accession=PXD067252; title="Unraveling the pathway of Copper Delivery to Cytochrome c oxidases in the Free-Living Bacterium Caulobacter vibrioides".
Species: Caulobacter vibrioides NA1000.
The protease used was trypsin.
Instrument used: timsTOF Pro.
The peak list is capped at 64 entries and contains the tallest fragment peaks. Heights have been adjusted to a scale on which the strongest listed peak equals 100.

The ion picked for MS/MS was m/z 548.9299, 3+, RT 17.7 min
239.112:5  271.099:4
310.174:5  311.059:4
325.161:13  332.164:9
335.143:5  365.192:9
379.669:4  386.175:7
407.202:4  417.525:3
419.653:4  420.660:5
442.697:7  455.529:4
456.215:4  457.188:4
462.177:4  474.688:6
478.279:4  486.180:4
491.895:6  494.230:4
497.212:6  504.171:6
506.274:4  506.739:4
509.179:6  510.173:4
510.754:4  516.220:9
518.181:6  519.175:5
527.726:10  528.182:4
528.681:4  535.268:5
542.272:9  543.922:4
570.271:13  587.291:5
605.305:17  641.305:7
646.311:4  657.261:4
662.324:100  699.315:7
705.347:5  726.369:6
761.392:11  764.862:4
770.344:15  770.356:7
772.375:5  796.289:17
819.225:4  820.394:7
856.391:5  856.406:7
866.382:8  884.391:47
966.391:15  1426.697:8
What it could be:
#1 AM[+15.9949]THIAENVGGTHYK (prob. 99%)
Calculated monoisotopic mass: 1643.7726 Da
Matched intensity: 53%
Bonds covered: 9 of 14
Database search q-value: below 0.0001
Protein: Bacterial ceramide synthase (bcerS, A0A0H3C8X0)
Neutral mass: 1643.768 Da
Residues whose order the peaks leave open: A1-M2, T3-H4, G11-H13, Y14-K15
Fragment ions: int(TH) (239.112); y2 (310.174); b8^2 (442.697); b4 (457.188); y9-NH3^2 (494.230); b5-CH4SO (506.274); a5 (542.272); b5 (570.271); y5-H2O (587.291); y5 (605.305); b6 (641.305); y6 (662.324); y13-NH3^2 (705.347); y7 (761.392); b7 (770.344); b8-CH4SO (820.394); a8 (856.391); b8-H2O (866.382); b8 (884.391); y13 (1426.697)